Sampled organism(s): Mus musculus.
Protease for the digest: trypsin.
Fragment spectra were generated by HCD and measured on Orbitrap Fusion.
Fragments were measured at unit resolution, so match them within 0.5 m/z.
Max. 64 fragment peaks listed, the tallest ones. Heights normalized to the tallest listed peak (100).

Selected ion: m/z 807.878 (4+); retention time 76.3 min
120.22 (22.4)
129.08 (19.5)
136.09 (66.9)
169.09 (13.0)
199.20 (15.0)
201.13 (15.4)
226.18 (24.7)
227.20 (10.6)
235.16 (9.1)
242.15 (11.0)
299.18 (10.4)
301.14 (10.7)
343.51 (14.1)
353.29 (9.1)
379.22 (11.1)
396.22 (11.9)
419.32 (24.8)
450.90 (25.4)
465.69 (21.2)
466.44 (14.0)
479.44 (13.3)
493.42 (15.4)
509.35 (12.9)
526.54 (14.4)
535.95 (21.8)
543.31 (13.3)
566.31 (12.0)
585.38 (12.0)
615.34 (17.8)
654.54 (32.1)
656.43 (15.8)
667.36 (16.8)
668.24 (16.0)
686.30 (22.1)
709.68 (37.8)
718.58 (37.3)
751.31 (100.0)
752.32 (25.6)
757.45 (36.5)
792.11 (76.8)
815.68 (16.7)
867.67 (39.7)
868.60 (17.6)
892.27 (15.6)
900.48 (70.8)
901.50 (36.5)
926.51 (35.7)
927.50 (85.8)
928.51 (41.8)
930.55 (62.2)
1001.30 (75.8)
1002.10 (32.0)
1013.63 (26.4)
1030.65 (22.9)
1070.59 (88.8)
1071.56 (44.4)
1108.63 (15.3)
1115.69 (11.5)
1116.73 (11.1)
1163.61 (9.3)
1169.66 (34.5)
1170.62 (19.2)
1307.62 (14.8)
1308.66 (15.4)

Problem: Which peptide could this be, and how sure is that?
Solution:
1. ISRVEAEDLGVYYC(+47.98)FQGSHVPYTFGGGTK - 0.85

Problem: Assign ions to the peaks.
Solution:
* 419.32 = y5
* 566.31 = y6
* 667.36 = y7
* 927.50 = y9
* 1163.61 = y11
* 1307.62 = y13
* 654.54 = y13 2+
* 718.58 = y14 2+
* 479.44 = y14 3+
* 792.11 = y15 2+
* 867.67 = y16 2+
* 1030.65 = y18 2+
* 1108.63 = y20 2+
* 201.13 = b2
* 585.38 = b5
* 656.43 = b6
* 900.48 = b8
* 450.90 = b8 2+
* 1013.63 = b9
* 1070.59 = b10
* 535.95 = b10 2+
* 1169.66 = b11
* 129.08 = y1-H2O
* 757.45 = a7
* 815.68 = y22 3+ or b14-NH3 2+
* 120.22 = imm(F)
* 136.09 = imm(Y)
* 901.50 = b8 isotope
* 928.51 = y9 isotope
* 1071.56 = b10 isotope
* 1170.62 = b11 isotope